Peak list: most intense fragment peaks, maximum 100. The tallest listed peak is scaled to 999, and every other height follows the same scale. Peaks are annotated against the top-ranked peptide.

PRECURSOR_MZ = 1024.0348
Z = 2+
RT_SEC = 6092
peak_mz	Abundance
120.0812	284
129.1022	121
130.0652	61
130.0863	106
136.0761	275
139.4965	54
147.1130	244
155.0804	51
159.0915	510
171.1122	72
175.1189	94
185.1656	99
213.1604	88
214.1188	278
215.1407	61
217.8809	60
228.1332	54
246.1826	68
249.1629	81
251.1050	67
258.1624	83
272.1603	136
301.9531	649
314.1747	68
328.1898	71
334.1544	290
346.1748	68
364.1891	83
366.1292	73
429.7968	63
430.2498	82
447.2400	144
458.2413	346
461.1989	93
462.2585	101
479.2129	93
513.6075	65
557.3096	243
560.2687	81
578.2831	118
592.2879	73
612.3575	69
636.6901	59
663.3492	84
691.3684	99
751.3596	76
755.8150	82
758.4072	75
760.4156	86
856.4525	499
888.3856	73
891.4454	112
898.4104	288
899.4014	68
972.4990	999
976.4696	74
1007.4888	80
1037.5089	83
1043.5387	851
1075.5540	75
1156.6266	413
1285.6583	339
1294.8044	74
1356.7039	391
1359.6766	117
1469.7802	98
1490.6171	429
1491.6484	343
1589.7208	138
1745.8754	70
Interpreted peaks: [(147.1130, "y1 +K"), (462.2585, "y4 +DLS"), (760.4156, "y7 +ANL"), (972.4990, "y9 +PD"), (1043.5387, "y10 +A"), (1156.6266, "y11 +I"), (1285.6583, "y12 +E"), (1356.7039, "y13 +A"), (1469.7802, "y14 +L"), (213.1604, "b2 +LV"), (328.1898, "b3 +D"), (578.2831, "b5 +SY"), (691.3684, "b6 +L"), (891.4454, "b8 +AE"), (1075.5540, "b10 +IA"), (129.1022, "y1-H2O"), (130.0863, "y1-NH3"), (560.2687, "b5-H2O"), (185.1656, "a2"), (346.1748, "int(SYL-H2O)"), (364.1891, "int(SYL)"), (366.1292, "int(DSY)"), (479.2129, "int(DSYL)"), (136.0761, "immonium Y")]
Proposed peptide: LVDSYLAEIAPDANLDLSK
Match confidence: firm
Modifications: none
Calculated monoisotopic mass: 2046.0521 Da
Error: +1.4 ppm
Bond coverage: 11 of 18
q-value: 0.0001
Protein match: BTB/POZ domain-containing protein At5g48800 (At5g48800, Q9FKB6)
Location: 387-405
Taxon: Arabidopsis thaliana
Residues the ladder does not order: L1-V2, S4-Y5, P11-D12, A13-L15, D16-S18

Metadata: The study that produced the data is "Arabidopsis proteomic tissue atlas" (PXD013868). The sample was sourced from Arabidopsis thaliana. The peptides come from proteins digested with trypsin. Instrument and fragmentation method: Q Exactive HF, HCD.